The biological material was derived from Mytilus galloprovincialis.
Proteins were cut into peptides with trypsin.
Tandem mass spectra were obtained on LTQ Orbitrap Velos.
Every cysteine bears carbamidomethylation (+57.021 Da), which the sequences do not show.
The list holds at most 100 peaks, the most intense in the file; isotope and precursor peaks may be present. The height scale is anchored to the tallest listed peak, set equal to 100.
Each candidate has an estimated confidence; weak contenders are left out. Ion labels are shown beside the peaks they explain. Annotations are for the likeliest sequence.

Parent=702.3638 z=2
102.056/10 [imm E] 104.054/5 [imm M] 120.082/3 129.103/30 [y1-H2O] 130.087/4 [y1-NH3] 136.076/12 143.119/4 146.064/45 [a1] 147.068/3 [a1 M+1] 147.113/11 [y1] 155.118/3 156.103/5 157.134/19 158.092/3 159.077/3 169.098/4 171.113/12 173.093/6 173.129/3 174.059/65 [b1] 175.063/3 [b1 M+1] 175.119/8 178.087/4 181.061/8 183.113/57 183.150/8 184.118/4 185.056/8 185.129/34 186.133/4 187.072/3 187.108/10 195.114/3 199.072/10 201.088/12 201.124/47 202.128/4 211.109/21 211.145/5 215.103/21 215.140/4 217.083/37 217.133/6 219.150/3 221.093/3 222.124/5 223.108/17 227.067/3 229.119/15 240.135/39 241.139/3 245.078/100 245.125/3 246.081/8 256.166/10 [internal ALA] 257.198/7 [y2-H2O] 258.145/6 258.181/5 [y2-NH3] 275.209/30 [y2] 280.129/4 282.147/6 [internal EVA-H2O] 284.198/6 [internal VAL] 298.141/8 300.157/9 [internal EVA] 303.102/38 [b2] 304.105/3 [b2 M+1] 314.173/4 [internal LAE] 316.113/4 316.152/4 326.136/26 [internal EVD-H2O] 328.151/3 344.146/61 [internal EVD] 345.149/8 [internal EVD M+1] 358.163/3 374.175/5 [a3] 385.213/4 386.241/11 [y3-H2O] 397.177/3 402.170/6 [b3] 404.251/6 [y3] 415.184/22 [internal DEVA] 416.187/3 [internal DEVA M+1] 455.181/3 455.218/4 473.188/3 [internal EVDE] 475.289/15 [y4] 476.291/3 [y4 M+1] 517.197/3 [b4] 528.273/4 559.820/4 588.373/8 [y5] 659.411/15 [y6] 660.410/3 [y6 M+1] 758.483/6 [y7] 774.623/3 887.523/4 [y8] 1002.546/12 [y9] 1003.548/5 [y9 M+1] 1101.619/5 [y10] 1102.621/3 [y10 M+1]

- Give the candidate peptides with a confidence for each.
  [+42.0106]-MEVDEVALAEKK [0.99]

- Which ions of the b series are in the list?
  b1, b2, b3 and b4.